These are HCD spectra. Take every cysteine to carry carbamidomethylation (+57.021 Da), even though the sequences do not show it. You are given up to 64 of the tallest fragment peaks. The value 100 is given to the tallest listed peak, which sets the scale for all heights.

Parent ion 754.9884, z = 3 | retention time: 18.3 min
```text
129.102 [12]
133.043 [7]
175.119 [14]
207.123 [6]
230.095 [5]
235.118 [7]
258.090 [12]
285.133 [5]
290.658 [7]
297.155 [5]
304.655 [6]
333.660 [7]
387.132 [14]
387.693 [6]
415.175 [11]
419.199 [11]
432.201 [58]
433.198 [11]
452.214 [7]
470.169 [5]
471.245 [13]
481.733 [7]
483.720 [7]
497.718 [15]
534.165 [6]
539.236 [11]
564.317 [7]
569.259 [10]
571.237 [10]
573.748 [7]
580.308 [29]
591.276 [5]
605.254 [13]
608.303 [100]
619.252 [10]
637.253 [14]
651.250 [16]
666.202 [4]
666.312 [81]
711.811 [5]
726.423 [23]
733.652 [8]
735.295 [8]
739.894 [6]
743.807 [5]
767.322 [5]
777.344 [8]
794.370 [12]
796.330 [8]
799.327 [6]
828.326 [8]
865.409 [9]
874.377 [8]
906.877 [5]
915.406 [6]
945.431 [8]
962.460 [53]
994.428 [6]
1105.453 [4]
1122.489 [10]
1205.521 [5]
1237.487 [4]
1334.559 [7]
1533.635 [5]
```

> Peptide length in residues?
Residues: 18.

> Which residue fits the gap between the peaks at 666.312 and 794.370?
They sit 128.058 apart, and that matches glutamine (Q) (residue mass 128.059).

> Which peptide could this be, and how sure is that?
{"RAWGHPCEM[+15.9949]CPAQPHPCR": 0.99}

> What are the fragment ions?
* 608.303 = b5
* 666.312 = y5
* 432.201 = y3
* 962.460 = y8
* 580.308 = a5
* 651.250 = b10^2
* 497.718 = b8^2
* 175.119 = y1
* 387.132 = int. PCE
* 471.245 = b4
* 258.090 = int. PC
* 794.370 = y6
* 415.175 = y3-NH3
* 433.198 = b7^2
* 571.237 = b9^2
* 1122.489 = y9
* 569.259 = y4
* 865.409 = y7
* 733.652 = prec-CH4SO^3
* 735.295 = b12^2
* 945.431 = y8-NH3
* 777.344 = y6-NH3
* 828.326 = y13^2
* 796.330 = y13-CH4SO^2
* 235.118 = int. HP
* 133.043 = imm. C(cam)
* 481.733 = y8^2
* 333.660 = y5^2
* 994.428 = b8
* 799.327 = b13^2
* 207.123 = int. HP-CO
* 304.655 = b5^2
* 534.165 = int. PCEM[+15.9949]
* 285.133 = y4^2
* 1205.521 = y10-CH4SO
* 297.155 = int. PAQ
* 591.276 = b5-NH3
* 230.095 = int. PC-CO
* 1533.635 = b13-CH4SO
* 1105.453 = y9-NH3
* 1237.487 = b10-CH4SO

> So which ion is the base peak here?
The m/z 608.303 peak is b5, meaning the first 5 residues (RAWGH), charge 1+.